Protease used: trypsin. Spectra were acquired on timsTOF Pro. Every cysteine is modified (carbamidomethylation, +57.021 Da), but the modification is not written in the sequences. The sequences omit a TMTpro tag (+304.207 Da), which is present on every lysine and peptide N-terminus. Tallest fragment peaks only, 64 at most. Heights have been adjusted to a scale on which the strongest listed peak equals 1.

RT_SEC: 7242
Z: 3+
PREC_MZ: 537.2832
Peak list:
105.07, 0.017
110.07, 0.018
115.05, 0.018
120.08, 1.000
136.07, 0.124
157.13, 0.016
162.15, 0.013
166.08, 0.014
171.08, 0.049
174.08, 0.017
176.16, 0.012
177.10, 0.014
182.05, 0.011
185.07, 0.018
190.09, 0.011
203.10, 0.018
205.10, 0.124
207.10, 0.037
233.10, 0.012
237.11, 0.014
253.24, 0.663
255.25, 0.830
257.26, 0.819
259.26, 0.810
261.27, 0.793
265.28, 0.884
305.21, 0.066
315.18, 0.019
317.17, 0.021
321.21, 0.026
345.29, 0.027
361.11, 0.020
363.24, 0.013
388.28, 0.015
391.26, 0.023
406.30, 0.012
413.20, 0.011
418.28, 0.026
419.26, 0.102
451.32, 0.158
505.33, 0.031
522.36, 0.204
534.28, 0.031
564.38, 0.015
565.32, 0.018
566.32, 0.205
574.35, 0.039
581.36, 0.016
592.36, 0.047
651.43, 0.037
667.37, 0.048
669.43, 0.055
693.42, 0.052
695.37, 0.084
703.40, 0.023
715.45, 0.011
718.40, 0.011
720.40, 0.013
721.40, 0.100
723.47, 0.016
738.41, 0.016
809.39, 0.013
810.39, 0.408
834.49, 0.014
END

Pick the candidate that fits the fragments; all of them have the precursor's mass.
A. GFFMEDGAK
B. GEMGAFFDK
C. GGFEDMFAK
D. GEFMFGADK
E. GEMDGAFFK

Choose C, GGFEDMFAK. b and y ions matched to peaks: 2 for A, 1 for B, 7 for C, 1 for D and 1 for E.

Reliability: 90%
Peak labels:
- Imm-F, 120.08
- a2, 391.26
- b2, 419.26
- y1, 451.32
- y2-NH3, 505.33
- y2, 522.36
- b3, 566.32
- a4, 667.37
- y3, 669.43
- b4, 695.37
- b5, 810.39